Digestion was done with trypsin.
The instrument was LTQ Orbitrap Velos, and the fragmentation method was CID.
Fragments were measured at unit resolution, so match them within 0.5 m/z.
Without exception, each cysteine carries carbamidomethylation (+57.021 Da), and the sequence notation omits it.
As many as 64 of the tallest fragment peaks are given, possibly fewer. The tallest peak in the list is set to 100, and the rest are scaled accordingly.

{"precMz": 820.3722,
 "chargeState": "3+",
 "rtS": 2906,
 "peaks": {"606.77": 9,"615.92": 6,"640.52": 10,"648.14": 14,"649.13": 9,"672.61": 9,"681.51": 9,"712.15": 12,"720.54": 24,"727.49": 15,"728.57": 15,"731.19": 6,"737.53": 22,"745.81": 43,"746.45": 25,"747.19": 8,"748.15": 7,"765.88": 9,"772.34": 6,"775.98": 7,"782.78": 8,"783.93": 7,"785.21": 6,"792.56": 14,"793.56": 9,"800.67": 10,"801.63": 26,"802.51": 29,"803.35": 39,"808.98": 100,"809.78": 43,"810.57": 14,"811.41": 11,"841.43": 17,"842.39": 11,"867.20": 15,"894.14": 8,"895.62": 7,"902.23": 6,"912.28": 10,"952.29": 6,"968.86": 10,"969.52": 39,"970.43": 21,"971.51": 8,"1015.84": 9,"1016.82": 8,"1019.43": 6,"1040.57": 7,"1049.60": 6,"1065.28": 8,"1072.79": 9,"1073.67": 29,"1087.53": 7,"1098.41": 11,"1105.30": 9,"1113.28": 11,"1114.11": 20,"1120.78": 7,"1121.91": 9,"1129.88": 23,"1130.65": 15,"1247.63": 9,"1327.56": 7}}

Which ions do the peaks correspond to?
640.52 is y5; 727.49 is y6 +S; 841.43 is y7 +N; 912.28 is y8 +A; 969.52 is y9 +G; 1098.41 is y10 +E; 606.77 is y11²⁺ +N; 1327.56 is y12 +D; 802.51 is y14²⁺ +YL; 1129.88 is y20²⁺; 1019.43 is b9; 1247.63 is b11 +LD; 681.51 is b12²⁺ +N; 745.81 is b13²⁺ +E; 867.20 is b16²⁺ +GAN; 1120.78 is y20-H2O²⁺; 842.39 is y7+i; 970.43 is y9+i

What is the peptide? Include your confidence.
SNLNNQKGYLDNEGANSNYESK (confidence 99%)

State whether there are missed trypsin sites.
Total missed: 1 (after K7).